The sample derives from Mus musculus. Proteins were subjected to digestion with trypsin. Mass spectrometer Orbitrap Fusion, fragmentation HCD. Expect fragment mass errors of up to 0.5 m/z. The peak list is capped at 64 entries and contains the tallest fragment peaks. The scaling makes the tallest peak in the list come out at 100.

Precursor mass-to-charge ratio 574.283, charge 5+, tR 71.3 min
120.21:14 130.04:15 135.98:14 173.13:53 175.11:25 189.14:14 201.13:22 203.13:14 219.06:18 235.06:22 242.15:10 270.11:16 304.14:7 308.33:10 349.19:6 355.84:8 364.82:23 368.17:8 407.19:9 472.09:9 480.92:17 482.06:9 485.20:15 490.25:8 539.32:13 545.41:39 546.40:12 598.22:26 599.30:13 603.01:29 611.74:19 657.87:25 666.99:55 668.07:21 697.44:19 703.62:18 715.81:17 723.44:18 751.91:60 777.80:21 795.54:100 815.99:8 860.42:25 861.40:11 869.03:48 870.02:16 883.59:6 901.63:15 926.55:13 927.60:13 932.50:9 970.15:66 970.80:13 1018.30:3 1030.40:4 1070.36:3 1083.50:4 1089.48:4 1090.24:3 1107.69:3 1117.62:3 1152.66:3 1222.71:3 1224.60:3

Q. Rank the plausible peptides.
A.
  TSEPSNLSISDFSGIQDELHHLRER (high)

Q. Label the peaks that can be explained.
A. 175.11 is y1 +R; 304.14 is y2 +E; 355.84 is y5^2 +HLR; 480.92 is y7^2 +LH; 1089.48 is y8 +E; 545.41 is y8^2; 603.01 is y9^2 +D; 666.99 is y10^2 +Q; 723.44 is y11^2 +I; 751.91 is y12^2 +G; 795.54 is y13^2 +S; 869.03 is y14^2 +F; 926.55 is y15^2 +D; 970.15 is y16^2 +S; 189.14 is b2 +TS; 1117.62 is y19-18^2; 598.22 is b6-18; 120.21 is imm. F; 599.30 is b6-18+i

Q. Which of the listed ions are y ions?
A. y1, y2, y5, y7, y8, y9, y10, y11, y12, y13, y14, y15 and y16.

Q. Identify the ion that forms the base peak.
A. That peak, m/z 795.54, is y13^2: the last 13 residues (SGIQDELHHLRER), charge 2+.